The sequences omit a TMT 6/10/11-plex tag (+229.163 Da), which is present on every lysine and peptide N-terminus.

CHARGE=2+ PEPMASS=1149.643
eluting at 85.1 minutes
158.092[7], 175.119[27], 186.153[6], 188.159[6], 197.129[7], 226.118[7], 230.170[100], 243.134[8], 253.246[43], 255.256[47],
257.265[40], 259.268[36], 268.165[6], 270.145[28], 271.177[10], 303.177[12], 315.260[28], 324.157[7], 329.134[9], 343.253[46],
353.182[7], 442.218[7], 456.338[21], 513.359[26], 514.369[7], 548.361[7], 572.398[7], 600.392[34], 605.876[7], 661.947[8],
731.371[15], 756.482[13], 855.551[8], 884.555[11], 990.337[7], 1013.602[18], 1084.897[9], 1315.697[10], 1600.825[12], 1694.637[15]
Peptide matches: {"ILGSVGVEGEDEQIELLLR": "confident, 99%"}
Molecular formula: C98[13C]4H173N24[15N]O34
Monoisotopic mass: 2297.2681 Da
Share of listed intensity explained: 50%
Backbone bonds with an ion: 10 of 18
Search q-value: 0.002
Protein match: 60S acidic ribosomal protein P2 (KIW84_045070, A0A9D4XJT2)
Protein positions: 26-44
Precursor neutral mass: 2297.271 Da
Residues whose order the peaks leave open: V5-G6, E8-D11, Q13-E15
Annotation:
158.092: y1-NH3
175.119: y1
230.170: cleaved tag
271.177: y2-NH3
315.260: a1
343.253: b1
456.338: b2
513.359: b3
514.369: y4
572.398: a4
600.392: b4
756.482: b6
855.551: b7
884.555: y7
1013.602: y8

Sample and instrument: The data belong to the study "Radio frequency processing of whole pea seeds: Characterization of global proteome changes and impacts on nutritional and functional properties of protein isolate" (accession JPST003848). The sample derives from Lathyrus oleraceus subsp. oleraceus. Sample conditions: material: seed protein isolate. The enzyme used for digestion was trypsin. Instrument for these spectra: Q Exactive.